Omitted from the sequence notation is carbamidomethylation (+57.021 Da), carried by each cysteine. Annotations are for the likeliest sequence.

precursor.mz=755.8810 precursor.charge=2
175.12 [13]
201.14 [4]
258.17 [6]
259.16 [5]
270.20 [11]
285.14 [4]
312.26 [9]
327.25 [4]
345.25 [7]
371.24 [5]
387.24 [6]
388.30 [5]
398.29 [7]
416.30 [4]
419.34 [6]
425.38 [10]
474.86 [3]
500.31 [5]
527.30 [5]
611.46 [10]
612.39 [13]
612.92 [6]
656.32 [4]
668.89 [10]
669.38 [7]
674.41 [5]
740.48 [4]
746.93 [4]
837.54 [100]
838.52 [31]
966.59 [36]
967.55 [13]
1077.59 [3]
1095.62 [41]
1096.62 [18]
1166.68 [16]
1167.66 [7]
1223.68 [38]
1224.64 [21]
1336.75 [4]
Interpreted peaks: 175.12 (b2 or y1), 270.20 (b3-18), 312.26 (y2), 327.25 (b4-18), 345.25 (b4), 398.29 (b5-18), 416.30 (b5), 419.34 (y7^2), 425.38 (y3), 474.86 (y8-18^2), 527.30 (b6-18), 611.46 (y5), 612.39 (y11^2), 656.32 (b7-18), 668.89 (y12^2 or b13^2), 674.41 (b7), 740.48 (y6), 746.93 (p-18^2), 837.54 (y7), 838.52 (y7 M+1), 966.59 (y8), 967.55 (y8 M+1), 1077.59 (y9-18), 1095.62 (y9), 1096.62 (y9 M+1), 1166.68 (y10), 1167.66 (y10 M+1), 1223.68 (y11), 1224.64 (y11 M+1)
Possible sequences:
* SSIGAEEPESVLHR: very high, 99%
Chemical formula: C63H103N19O24
Calculated monoisotopic mass: 1509.7423 Da
Precursor error: +3.4 ppm
Matched intensity: 89%
Cleavages seen: 9 of 13
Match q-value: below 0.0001
Order not fixed by the main ion series: S1-I3, S10-V11, H13-R14

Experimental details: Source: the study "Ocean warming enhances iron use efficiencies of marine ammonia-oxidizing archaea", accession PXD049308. The specimen is from Nitrosopumilus maritimus SCM1. The proteins underwent trypsin digestion. Instrument for these spectra: Orbitrap Fusion. The fragment scans are low resolution (about ±0.5 m/z).